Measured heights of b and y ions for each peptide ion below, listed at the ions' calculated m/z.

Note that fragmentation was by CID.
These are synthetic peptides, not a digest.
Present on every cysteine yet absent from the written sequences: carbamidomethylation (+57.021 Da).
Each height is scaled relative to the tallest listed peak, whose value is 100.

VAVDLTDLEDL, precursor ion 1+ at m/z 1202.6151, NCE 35
376.171 1 y3
385.208 2 b4
489.255 1 y4
498.292 7 b5
599.340 7 b6
604.282 1 y5
705.330 8 y6
714.367 25 b7
818.414 6 y7
827.451 49 b8
933.441 5 y8
956.494 83 b9
1032.510 6 y9
1071.520 100 b10
1103.547 1 y10

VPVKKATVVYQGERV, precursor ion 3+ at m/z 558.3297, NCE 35
197.128 6 b2
202.119 1 y3^2+
274.187 4 y2
276.697 1 b5^2+
294.659 2 y5^2+
296.197 2 b3
312.216 1 b6^2+
362.739 18 b7^2+
376.190 13 y6^2+
403.230 11 y3
412.274 45 b8^2+
424.292 2 b4
425.725 5 y7^2+
460.251 64 y4
461.808 33 b9^2+
475.259 1 y8^2+
525.783 100 y9^2+
543.340 31 b10^2+
552.387 3 b5
588.310 49 y5
607.369 19 b11^2+
623.424 2 b6
625.349 7 y11^2+
635.880 3 b12^2+
689.396 7 y12^2+
700.401 4 b13^2+
724.472 7 b7
738.930 17 y13^2+
751.373 71 y6
778.451 4 b14^2+
787.457 28 y14^2+
823.540 18 b8
850.442 15 y7
922.608 13 b9
949.510 2 y8
1050.558 1 y9
1085.672 2 b10
1121.595 1 y10
1249.690 1 y11
1377.785 1 y12

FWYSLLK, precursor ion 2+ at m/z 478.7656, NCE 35
147.113 2 y1
260.197 1 y2
312.192 1 y5^2+
334.155 44 b2
373.281 1 y3
405.231 1 y6^2+
460.313 7 y4
497.218 1 b3
584.250 1 b4
623.376 100 y5
697.334 1 b5
809.456 8 y6
810.419 4 b6

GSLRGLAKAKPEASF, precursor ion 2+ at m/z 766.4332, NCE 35
253.118 2 y2
258.145 1 b3
324.155 1 y3
328.198 1 b7^2+
375.195 1 y7^2+
392.245 1 b8^2+
414.246 3 b4
427.764 1 b9^2+
439.243 1 y8^2+
453.198 1 y4
471.267 1 b5
491.811 4 b10^2+
531.303 1 y10^2+
540.338 4 b11^2+
550.251 37 y5
559.814 1 y11^2+
584.352 4 b6
604.859 22 b12^2+
637.864 1 y12^2+
640.378 39 b13^2+
655.389 8 b7
678.346 11 y6
683.894 39 b14^2+
694.406 1 y13^2+
737.922 1 y14^2+
749.383 10 y7
783.484 15 b8
854.521 13 b9
877.478 4 y8
948.515 3 y9
982.616 100 b10
1061.599 1 y10
1079.668 1 b11
1118.620 3 y11
1208.711 1 b12
1274.722 1 y12
1279.748 1 b13

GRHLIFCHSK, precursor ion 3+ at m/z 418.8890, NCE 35
147.113 7 y1
176.098 2 b3^2+
186.106 1 y3^2+
214.130 6 b2
232.640 16 b4^2+
234.145 11 y2
266.121 5 y4^2+
289.182 56 b5^2+
339.655 23 y5^2+
351.189 62 b3
362.716 21 b6^2+
371.204 14 y3
396.197 17 y6^2+
442.732 8 b7^2+
452.739 31 y7^2+
464.273 90 b4
511.261 17 b8^2+
521.269 8 y8^2+
531.234 28 y4
554.777 41 b9^2+
577.357 27 b5
599.319 11 y9^2+
678.303 100 y5
724.425 3 b6
791.387 11 y6
884.456 2 b7
904.471 1 y7

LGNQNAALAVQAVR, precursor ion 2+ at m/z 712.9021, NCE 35
274.187 6 y2
285.156 3 b3
345.224 15 y3
413.214 9 b4
414.259 2 y8^2+
473.283 63 y4
527.257 9 b5
572.352 57 y5
598.294 14 b6
627.849 7 y12^2+
643.389 97 y6
656.360 2 y13^2+
669.331 11 b7
756.473 75 y7
782.416 18 b8
827.510 100 y8
853.453 15 b9
898.547 46 y9
952.521 22 b10
1012.590 39 y10
1080.580 10 b11
1140.648 7 y11
1151.617 6 b12
1250.685 13 b13
1254.691 1 y12
1311.713 1 y13

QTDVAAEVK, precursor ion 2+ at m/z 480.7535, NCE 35
147.113 3 y1
223.634 1 y4^2+
230.114 3 b2
246.181 19 y2
259.153 1 y5^2+
308.687 1 y6^2+
345.140 1 b3
366.200 1 y7^2+
375.224 17 y3
416.724 1 y8^2+
444.209 2 b4
446.261 35 y4
515.246 1 b5
517.298 100 y5
586.283 1 b6
616.366 7 y6
715.326 4 b7
731.393 13 y7
814.394 2 b8
832.441 1 y8

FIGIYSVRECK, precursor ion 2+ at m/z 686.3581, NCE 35
261.160 16 b2
307.143 17 y2
318.181 27 b3
346.181 1 y5^2+
389.697 1 y6^2+
431.265 7 b4
436.186 6 y3
471.229 8 y7^2+
527.771 15 y8^2+
533.290 1 b9^2+
556.282 99 y9^2+
592.287 18 y4
594.329 6 b5
612.824 25 y10^2+
613.305 25 b10^2+
778.388 39 y6
780.429 4 b7
936.530 9 b8
941.451 100 y7
1054.535 6 y8
1065.573 34 b9
1111.556 45 y9
1224.641 2 y10
1225.603 6 b10

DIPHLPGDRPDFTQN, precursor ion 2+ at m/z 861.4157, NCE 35
261.119 1 y2
326.171 1 b3
362.167 1 y3
423.211 1 b8^2+
439.212 1 y7^2+
463.230 11 b4
501.262 1 b9^2+
509.235 3 y4
525.236 1 y9^2+
573.762 1 y10^2+
576.314 26 b5
607.302 1 b11^2+
624.262 1 y5
630.304 2 y11^2+
673.367 2 b6
680.836 1 b12^2+
698.834 7 y12^2+
721.315 3 y6
730.388 5 b7
731.360 4 b13^2+
747.360 70 y13^2+
795.389 19 b14^2+
803.902 31 y14^2+
845.415 8 b8
877.416 9 y7
992.443 2 y8
1001.516 3 b9
1049.465 4 y9
1098.569 1 b10
1146.517 100 y10
1213.596 6 b11
1259.601 12 y11
1360.664 2 b12
1396.660 3 y12
1461.712 1 b13
1493.713 1 y13
1589.771 1 b14
1606.797 1 y14

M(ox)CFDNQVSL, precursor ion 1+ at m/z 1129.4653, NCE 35
446.261 1 y4
455.142 6 b3
560.304 2 y5
570.169 14 b4
675.331 1 y6
684.212 16 b5
812.270 43 b6
822.399 5 y7
911.339 100 b7
982.430 1 y8
998.371 31 b8

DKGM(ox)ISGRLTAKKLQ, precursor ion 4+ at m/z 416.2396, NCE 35
147.076 2 y1
151.079 1 b3^2+
196.467 1 y5^3+
224.597 1 b4^2+
244.129 2 b2
258.679 4 y4^2+
260.160 1 y2
267.845 1 y7^3+
281.139 1 b5^2+
287.813 1 b8^3+
294.197 2 y5^2+
301.151 2 b3
324.655 7 b6^2+
338.885 1 y9^3+
344.721 1 y6^2+
353.165 1 b7^2+
359.190 1 b10^3+
367.896 7 y10^3+
405.591 10 y11^3+
431.216 2 b8^2+
448.186 11 b4
454.603 3 y12^3+
473.610 100 y13^3+
479.314 2 y8^2+
487.758 2 b9^2+
505.961 9 b14^3+
507.825 23 y9^2+
516.308 11 y14^3+
516.350 11 y4
538.282 2 b10^2+
551.341 59 y10^2+
561.270 3 b5
573.800 2 b11^2+
587.388 2 y5
607.883 14 y11^2+
637.848 2 b12^2+
648.302 1 b6
681.400 1 y12^2+
688.435 1 y6
701.895 1 b13^2+
709.911 1 y13^2+
801.519 1 y7
861.425 1 b8
957.620 1 y8